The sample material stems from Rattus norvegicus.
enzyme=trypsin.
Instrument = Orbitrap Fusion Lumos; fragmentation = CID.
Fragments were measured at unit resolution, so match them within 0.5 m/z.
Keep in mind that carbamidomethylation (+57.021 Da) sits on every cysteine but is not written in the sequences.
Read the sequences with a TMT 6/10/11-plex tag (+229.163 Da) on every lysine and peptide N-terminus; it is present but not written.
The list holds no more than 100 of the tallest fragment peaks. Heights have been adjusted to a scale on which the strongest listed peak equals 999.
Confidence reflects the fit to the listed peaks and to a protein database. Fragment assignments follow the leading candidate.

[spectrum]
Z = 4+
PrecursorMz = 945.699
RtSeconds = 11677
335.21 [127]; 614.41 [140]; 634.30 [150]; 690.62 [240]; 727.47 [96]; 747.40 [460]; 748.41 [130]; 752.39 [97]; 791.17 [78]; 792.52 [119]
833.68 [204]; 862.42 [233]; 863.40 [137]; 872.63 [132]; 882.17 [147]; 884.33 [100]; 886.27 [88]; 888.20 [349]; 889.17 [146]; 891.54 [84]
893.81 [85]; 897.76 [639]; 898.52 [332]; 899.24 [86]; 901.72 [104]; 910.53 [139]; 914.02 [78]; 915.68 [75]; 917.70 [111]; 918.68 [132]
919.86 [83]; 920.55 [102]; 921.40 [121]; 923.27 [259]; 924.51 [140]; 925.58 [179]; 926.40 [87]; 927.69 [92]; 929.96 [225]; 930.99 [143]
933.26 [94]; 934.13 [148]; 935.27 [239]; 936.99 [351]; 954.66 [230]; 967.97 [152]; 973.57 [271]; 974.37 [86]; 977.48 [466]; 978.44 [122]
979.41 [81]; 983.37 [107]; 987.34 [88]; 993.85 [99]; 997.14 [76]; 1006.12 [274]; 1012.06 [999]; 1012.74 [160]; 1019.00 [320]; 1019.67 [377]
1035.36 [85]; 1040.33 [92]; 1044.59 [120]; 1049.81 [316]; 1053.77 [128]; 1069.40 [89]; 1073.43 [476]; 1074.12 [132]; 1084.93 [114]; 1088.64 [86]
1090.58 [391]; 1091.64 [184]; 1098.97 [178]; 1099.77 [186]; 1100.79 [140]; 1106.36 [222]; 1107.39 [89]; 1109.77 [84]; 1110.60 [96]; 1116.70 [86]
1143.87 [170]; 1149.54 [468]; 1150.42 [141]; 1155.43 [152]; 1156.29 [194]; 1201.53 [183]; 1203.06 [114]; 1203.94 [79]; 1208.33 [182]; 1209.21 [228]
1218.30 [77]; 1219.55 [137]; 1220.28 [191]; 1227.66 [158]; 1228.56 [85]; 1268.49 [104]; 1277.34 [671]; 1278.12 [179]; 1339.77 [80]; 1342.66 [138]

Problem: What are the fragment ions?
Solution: 335.21: y2, 614.41: y10(2+), 634.30: y5, 747.40: y6, 748.41: y6 M+1, 792.52: y13(2+), 862.42: y7, 863.40: y7 M+1, 872.63: y14(2+), 897.76: b18(3+) or b11(2+), 936.99: y15(2+), 954.66: b12(2+), 977.48: y8, 978.44: y8 M+1, 997.14: y23(3+), 1012.06: b21(3+), 1019.00: b13(2+), 1049.81: b22(3+), 1090.58: y9, 1091.64: y9 M+1, 1098.97: b14(2+), 1149.54: b5 or b25(3+), 1201.53: y20(2+), 1219.55: b16(2+), 1227.66: y10, 1228.56: y10 M+1, 1277.34: b17(2+), 1342.66: y11

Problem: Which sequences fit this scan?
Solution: WCSEKTETGQELECLQDHLDDLAVECR
Probability correct: 99%
Alternative assignments: none close

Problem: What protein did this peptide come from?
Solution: Golgi apparatus protein 1 (Glg1, Q62638), residues 638 to 664.

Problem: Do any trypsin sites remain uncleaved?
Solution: 1, C-terminal to K5.

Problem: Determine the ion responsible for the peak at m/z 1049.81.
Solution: Peak m/z 1049.81 -> b22(3+): the first 22 residues (WCSEKTETGQELECLQDHLDDL), charge 3+.

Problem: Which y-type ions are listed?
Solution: y2, y5, y6, y7, y8, y9, y10, y11, y13, y14, y15, y20 and y23.